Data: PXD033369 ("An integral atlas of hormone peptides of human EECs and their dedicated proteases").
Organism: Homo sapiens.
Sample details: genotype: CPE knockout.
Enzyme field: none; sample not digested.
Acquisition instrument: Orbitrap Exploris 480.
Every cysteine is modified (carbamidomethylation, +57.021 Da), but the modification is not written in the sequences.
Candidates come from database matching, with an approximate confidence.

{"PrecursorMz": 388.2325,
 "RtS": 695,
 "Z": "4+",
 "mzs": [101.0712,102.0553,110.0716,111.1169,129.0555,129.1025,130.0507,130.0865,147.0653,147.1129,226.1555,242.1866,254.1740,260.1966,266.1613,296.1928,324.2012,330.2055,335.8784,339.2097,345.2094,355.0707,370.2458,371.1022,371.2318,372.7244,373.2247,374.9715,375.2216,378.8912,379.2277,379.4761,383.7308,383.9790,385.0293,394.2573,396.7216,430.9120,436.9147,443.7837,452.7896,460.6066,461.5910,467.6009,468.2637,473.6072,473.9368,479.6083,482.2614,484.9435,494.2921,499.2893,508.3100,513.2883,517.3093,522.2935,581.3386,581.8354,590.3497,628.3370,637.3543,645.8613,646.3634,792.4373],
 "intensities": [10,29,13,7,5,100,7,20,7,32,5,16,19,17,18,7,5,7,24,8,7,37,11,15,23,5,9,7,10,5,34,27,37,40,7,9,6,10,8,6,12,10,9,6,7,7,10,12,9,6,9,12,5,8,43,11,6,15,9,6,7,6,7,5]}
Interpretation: LKHKPKATEEQLK (confidence 99%)
Theoretical neutral mass: 1548.8988 Da
Error: +1.4 ppm
Intensity explained: 64%
Precursor neutral mass: 1548.901 Da
Peaks accounted for:
147.1129 → y1
260.1966 → y2
522.2935 → y9^2+
436.9147 → y11^3+
479.6083 → y12^3+
242.1866 → b2
254.1740 → b4^2+
452.7896 → b8^2+
517.3093 → b9^2+
345.2094 → b9^3+
581.8354 → b10^2+
645.8613 → b11^2+
430.9120 → b11^3+
129.1025 → y1-18
130.0865 → y1-17
370.2458 → y3-18
371.2318 → y3-17
499.2893 → y4-18
628.3370 → y5-18
513.2883 → y9-18^2+
443.7837 → b8-18^2+
508.3100 → b9-18^2+
637.3543 → b11-17^2+
383.7308 → p-18^4+
383.9790 → p-17^4+
226.1555 → int. KP
266.1613 → int. KH
394.2573 → int. KHK
101.0712 → Q immonium
102.0553 → E immonium
110.0716 → H immonium
646.3634 → b11^2+ isotope